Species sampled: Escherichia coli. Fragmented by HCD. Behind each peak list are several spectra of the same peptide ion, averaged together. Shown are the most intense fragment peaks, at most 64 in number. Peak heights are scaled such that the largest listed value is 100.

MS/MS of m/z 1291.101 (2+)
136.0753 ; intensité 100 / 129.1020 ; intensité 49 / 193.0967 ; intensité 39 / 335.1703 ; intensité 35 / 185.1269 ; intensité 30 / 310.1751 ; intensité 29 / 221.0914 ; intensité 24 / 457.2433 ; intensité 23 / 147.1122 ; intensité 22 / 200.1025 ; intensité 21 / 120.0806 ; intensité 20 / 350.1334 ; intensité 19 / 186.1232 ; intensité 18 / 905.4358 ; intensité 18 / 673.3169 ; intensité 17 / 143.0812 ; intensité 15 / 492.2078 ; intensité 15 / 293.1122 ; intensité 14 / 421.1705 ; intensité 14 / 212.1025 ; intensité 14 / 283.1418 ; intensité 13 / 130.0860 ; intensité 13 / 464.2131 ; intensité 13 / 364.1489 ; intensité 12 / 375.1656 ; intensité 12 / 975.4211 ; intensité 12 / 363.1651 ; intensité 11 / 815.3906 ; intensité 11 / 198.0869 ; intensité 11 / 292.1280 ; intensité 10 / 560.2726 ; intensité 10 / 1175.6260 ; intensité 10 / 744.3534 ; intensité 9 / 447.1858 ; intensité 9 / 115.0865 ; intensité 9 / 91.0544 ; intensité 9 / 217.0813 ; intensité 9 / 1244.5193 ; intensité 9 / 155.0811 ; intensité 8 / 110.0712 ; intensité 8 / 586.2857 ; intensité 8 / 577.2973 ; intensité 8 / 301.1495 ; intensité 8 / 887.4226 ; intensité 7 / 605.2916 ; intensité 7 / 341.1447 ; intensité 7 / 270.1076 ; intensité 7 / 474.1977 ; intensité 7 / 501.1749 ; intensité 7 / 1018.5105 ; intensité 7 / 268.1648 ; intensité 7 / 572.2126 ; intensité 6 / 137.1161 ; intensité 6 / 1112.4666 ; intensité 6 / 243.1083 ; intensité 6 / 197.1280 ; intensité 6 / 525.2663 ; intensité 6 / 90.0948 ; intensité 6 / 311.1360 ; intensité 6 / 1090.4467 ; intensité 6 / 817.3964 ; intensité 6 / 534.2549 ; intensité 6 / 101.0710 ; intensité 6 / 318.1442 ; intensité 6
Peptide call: AAGYELGKDITLAM(+57.02)DC(+57.02)AASEFYK (98%)
Modified residues: carbamidomethylation on M14 and carbamidomethylation on C16 | Molecular formula: C113H173N27O38S2 | Calculated monoisotopic mass: 2580.1876 Da | Explained intensity: 78% | Organism: Escherichia coli | Residues whose order the peaks leave open: G7-D9, T11-M14
Explained peaks: 147.1122 [y(1)] | 310.1751 [y(2)] | 457.2433 [y(3)] | 586.2857 [y(4)] | 673.3169 [y(5)] | 744.3534 [y(6)] | 815.3906 [y(7)] | 975.4211 [y(8)] | 1090.4467 [y(9)] | 143.0812 [b(2)] | 200.1025 [b(3)] | 363.1651 [b(4)] | 492.2078 [b(5)] | 605.2916 [b(6)] | 905.4358 [b(9)] | 1018.5105 [b(10)] | 129.1020 [y(1)-H2O] | 130.0860 [y(1)-NH3] | 474.1977 [b(5)-H2O] | 887.4226 [b(9)-H2O] | 115.0865 [a(2)] | 335.1703 [a(4)] | 464.2131 [a(5)] | 577.2973 [a(6)] | 185.1269 [int LA] | 186.1232 [int GK] | 193.0967 [int GY-CO] | 217.0813 [int SE] | 221.0914 [int GY] | 283.1418 [int FY-CO] | 292.1280 [int AGY] | 293.1122 [int YE] | 301.1495 [int GKD] | 311.1360 [int FY] | 350.1334 [int GYE] | 364.1489 [int SEF] | 421.1705 [int AGYE] | 120.0806 [imm F] | 136.0753 [imm Y]